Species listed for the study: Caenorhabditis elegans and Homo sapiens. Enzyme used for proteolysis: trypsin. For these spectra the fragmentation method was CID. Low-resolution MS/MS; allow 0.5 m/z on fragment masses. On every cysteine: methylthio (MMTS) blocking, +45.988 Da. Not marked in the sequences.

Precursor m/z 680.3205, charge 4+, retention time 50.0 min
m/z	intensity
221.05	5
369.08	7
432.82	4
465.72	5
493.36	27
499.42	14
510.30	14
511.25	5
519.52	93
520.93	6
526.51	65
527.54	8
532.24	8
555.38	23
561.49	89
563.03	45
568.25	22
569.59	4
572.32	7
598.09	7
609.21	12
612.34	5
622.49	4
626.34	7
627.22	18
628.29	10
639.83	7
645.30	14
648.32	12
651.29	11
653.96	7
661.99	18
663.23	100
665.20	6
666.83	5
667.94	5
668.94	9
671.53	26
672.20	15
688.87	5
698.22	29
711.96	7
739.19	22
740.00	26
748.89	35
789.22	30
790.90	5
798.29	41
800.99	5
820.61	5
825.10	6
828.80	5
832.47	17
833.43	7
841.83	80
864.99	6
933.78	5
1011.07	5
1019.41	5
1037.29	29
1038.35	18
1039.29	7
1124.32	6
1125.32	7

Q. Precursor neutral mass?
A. Mass (neutral) 2717.253 Da, computed as (m/z − 1.00728) × 4.

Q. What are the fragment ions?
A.
568.25  y6
1037.29  y11
519.52  y11^2
563.03  y12^2 +S
612.34  y13^2 +V
663.23  y14^2 +T
648.32  b12^2
698.22  b13^2 +V
499.42  b14^3 +T
798.29  b15^2 +V
841.83  b16^2 +S
561.49  b16^3
651.29  b19^3 +PDG
832.47  b16-H2O^2
1038.35  y11 iso1

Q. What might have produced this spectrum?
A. TNHIGHTGYVNTVTVSPDGSLCASGGK
Match confidence: high
Other possibilities: nothing close

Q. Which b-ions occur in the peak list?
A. b12, b13, b14, b15, b16 and b19.

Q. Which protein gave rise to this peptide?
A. Small ribosomal subunit protein RACK1 (rack-1, Q21215, Caenorhabditis elegans), residues 192 to 218.

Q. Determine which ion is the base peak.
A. m/z 663.23 is y14^2: the last 14 residues (TVSPDGSLCASGGK), charge 2+.

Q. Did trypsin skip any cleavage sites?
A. The peptide contains none.